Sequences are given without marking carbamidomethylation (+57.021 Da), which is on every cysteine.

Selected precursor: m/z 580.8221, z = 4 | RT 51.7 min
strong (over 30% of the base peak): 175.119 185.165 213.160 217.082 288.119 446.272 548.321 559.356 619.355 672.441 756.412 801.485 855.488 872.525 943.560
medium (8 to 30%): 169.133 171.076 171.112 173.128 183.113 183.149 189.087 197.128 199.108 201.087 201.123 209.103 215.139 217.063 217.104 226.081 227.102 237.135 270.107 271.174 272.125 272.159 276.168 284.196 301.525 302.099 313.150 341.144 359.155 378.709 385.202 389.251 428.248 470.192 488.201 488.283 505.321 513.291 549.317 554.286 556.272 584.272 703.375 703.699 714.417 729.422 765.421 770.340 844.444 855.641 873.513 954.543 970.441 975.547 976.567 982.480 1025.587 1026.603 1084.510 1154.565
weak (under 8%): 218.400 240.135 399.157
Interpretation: VLGGPEKDADLSLAVVHAPYLR (prob. 0.90)
Modified residues: none
Elemental formula: C105H170N28O31
Precursor mass error: +0.3 ppm
Backbone bonds with an ion: 9 of 21
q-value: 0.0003
Protein: Metallophosphoesterase (OGH68_19990, A0ABY6ICC9)
Residues: 203-224
Organism: Streptomyces peucetius
Measured neutral mass: 2319.259 Da
Residues the ladder does not order: V1-L2, G3-D10, L11-L13, P19-L21
Peaks accounted for: 175.119 (y1+), 548.321 (y4+), 619.355 (y5+), 756.412 (y6+), 378.709 (y6++), 855.488 (y7+), 428.248 (y7++), 954.543 (y8+), 1025.587 (y9+), 513.291 (y9++), 703.375 (y20+++), 213.160 (b2+), 982.480 (b10+), 271.174 (y2-NH3+), 185.165 (a2+), 272.159 (int(SLA)), 284.196 (int(LAV)), 302.099 (int(DAD)), 341.144 (int(GGPE))
Probable second peptide in the scan: TDAAELLGLTR, charge 2, m/z 580.32; its peaks: 217.082 (b2+), 276.168 (y2+), 288.119 (b3+), 359.155 (b4+), 389.251 (y3+), 446.272 (y4+), 488.201 (b5+), 559.356 (y5+), 672.441 (y6+), 801.485 (y7+), 943.560 (y9+)

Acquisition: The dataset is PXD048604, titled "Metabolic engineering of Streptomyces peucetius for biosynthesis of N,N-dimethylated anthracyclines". The origin of the sample is Streptomyces peucetius subsp. caesius. Digested with trypsin. MS instrument: Q Exactive HF | fragmentation: HCD.